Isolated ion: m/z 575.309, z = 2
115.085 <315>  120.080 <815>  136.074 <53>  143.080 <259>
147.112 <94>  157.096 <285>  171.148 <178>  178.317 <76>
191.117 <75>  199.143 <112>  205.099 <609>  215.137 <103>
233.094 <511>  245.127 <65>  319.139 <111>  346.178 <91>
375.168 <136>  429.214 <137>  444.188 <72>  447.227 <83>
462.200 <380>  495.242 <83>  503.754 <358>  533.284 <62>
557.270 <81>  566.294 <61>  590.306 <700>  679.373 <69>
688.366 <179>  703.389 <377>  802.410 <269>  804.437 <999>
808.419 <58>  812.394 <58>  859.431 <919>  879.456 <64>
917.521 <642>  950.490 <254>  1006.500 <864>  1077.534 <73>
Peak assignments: y4 = 533.284 | y5 +G = 590.306 | y6 +L = 703.389 | y7 +T = 804.437 | y8 +I = 917.521 | b2 +TM = 233.094 | b3 +I = 346.178 | b4 +T = 447.227 | b4-18 = 429.214 | a2 = 205.099
Top candidate: TMITLGMLNR
Match confidence: 0.99
Modified residues: none | Matched intensity: 39% | Cleavages seen: 5 of 9 | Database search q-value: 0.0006 | Observed mass: 1148.603 Da

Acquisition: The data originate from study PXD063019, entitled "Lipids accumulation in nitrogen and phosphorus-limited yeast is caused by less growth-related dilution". Species in the dataset: Yarrowia lipolytica and Rhodotorula toruloides. Conditions of this sample: strain: IFO0880; material: cells; method: label-free data-dependent acquisition, Orbitrap Fusion Lumos. Proteolysis was carried out with trypsin. Fragmentation | HCD.